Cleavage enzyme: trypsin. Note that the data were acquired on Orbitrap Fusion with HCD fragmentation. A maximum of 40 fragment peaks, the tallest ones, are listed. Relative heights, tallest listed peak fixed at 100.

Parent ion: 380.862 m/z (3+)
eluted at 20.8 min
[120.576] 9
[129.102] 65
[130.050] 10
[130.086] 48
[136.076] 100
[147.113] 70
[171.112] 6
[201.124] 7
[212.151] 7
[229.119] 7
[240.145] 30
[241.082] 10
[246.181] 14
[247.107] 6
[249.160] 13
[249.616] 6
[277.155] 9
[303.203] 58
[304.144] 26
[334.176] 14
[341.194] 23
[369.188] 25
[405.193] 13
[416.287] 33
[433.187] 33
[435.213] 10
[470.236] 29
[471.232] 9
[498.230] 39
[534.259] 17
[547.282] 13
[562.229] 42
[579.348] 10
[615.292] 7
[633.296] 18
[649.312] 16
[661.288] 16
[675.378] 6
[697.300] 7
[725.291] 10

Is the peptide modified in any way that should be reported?
Yes, it carries oxidation on M2.

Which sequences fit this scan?
RM(+15.99)EEYLGVK
Certainty: 0.99

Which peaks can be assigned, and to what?
147.113 y1, 246.181 y2, 303.203 y3, 416.287 y4, 579.348 y5, 304.144 b2, 433.187 b3, 562.229 b4, 725.291 b5, 129.102 y1-H2O, 130.086 y1-NH3, 240.145 b2-CH4SO, 369.188 b3-CH4SO, 498.230 b4-CH4SO, 405.193 a3, 697.300 a5, 171.112 LG internal, 249.160 YL-CO internal, 277.155 YL internal, 334.176 YLG internal, 136.076 imm Y